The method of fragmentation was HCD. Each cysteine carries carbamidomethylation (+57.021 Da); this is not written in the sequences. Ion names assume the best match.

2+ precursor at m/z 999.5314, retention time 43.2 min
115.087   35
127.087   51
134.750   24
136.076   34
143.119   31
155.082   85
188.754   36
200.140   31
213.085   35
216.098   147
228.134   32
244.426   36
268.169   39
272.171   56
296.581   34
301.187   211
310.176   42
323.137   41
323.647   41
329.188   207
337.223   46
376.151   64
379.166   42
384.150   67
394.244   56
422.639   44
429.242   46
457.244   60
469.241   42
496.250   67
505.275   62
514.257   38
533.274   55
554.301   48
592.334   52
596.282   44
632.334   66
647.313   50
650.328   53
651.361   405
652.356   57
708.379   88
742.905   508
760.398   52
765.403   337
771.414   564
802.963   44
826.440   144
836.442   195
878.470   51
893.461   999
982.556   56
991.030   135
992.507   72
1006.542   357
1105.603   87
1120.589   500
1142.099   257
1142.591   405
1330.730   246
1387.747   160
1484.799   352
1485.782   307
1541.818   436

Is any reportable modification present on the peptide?
Negative.

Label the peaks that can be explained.
272.171 -> y2 +PR | 554.301 -> y5 +PQG | 651.361 -> y6 +P | 708.379 -> y7 +G | 836.442 -> y9 +AG | 893.461 -> y10 +G | 1006.542 -> y11 +I | 1120.589 -> y12 +N | 1330.730 -> y14 +PI | 1387.747 -> y15 +G | 1484.799 -> y16 +P | 742.905 -> y16++ | 771.414 -> y17++ +G | 216.098 -> b3 +TGG | 329.188 -> b4 +I | 457.244 -> b5 +Q | 514.257 -> b6 +G | 765.403 -> b9 +PGP | 878.470 -> b10 +I | 992.507 -> b11 +N | 1105.603 -> b12 +I | 1541.818 -> b18 | 496.250 -> b6-H2O | 650.328 -> b8-H2O | 301.187 -> a4 | 991.030 -> precursor-NH3++ | 127.087 -> internal GP-CO | 155.082 -> internal GP | 200.140 -> internal IN-CO | 228.134 -> internal IN | 268.169 -> internal GPI

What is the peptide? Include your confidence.
#1 TGGIQGPGPINIGAGGPPQGPR (very strong, 99%)

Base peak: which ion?
The peak at m/z 893.461 belongs to y10, i.e. the last 10 residues (GAGGPPQGPR), charge 1+.

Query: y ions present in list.
y2, y5, y6, y7, y9, y10, y11, y12, y14, y15, y16 and y17.

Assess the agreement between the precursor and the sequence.
The deviation from the calculated m/z of 999.5294 is +2.0 ppm.

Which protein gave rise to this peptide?
Cleavage stimulation factor subunit 2 tau variant (CSTF2T, Q9H0L4), residues 472 to 493.